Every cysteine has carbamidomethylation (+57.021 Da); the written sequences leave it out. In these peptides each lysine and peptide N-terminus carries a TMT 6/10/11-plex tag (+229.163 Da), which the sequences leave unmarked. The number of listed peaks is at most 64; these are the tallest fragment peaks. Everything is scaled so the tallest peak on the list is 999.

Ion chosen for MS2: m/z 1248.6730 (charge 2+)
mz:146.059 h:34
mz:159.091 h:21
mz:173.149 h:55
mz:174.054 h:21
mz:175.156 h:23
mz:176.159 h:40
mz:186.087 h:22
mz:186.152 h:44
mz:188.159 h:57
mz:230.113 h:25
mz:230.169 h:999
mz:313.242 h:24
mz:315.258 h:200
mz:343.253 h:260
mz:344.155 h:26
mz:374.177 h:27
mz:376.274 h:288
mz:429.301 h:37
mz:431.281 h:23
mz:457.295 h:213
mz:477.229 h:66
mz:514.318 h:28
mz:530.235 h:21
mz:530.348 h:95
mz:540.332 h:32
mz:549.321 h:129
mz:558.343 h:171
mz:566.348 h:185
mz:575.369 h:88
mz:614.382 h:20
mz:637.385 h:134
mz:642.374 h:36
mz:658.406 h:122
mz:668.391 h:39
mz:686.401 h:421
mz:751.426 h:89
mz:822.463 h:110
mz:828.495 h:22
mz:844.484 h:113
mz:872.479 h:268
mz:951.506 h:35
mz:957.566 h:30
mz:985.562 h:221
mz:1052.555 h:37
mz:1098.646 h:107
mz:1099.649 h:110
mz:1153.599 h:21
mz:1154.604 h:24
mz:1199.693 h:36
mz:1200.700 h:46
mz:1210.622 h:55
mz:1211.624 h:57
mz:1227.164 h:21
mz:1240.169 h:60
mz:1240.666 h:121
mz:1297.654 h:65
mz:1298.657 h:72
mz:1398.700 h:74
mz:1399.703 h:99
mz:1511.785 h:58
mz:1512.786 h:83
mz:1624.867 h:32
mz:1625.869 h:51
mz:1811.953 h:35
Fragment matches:
| m/z | ion |
|---|---|
| 230.169 | cleaved tag |
| 686.401 | b4 |
| 376.274 | y1 |
| 872.479 | b5 |
| 343.253 | b1 |
| 985.562 | b6 |
| 457.295 | b2 |
| 315.258 | a1 |
| 566.348 | y2 |
| 558.343 | b3 |
| 637.385 | y3 |
| 549.321 | y2-NH3 |
| 658.406 | a4 |
| 1240.666 | parent-NH3++ isotope |
| 844.484 | a5 |
| 1099.649 | b7 isotope |
| 822.463 | y5 |
| 1098.646 | b7 |
| 1399.703 | y11 isotope |
| 530.348 | a3 |
| 751.426 | y4 |
| 1512.786 | y12 isotope |
| 1398.700 | y11 |
| 1298.657 | y10 isotope |
| 1297.654 | y10 |
| 1240.169 | parent-NH3++ |
| 1511.785 | y12 |
| 1211.624 | y9 isotope |
| 1210.622 | y9 |
| 1625.869 | y13 isotope |
| 1200.700 | b8 isotope |
| 668.391 | b4-H2O |
| 1052.555 | y7 |
| 429.301 | a2 |
| 1199.693 | b8 |
| 951.506 | y6 |
| 1624.867 | y13 |
| 540.332 | b3-H2O |
| 957.566 | a6 |
| 344.155 | internal-NTQ |
| 230.113 | internal-TQ |
| 1154.604 | y8 isotope |
| 186.087 | internal-AN |
| 530.235 | internal-NTQW |
| 159.091 | immonium W |
| 1153.599 | y8 |
Likeliest peptide: INTQWLLTSGTTEANAW[Trp->Kynurenin]K
ID confidence: 0.90
Mods: oxidation to kynurenine on W17
Mass error: -4.5 ppm
Backbone bonds with an ion: 17 of 17
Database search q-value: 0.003
Protein match: Streptavidin (P22629)
Protein's organism: Streptomyces avidinii
Stretches of unproven order: none

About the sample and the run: Sample species: Mus musculus. The sample: material: CD4+ T cell blasts; extract: streptavidin affinity purification; mixed: p110δ-AviTag vs control pull-down, unstimulated vs TCR-stimulated. Digest: trypsin. The instrument in this experiment was Q Exactive Plus; ions were fragmented by HCD.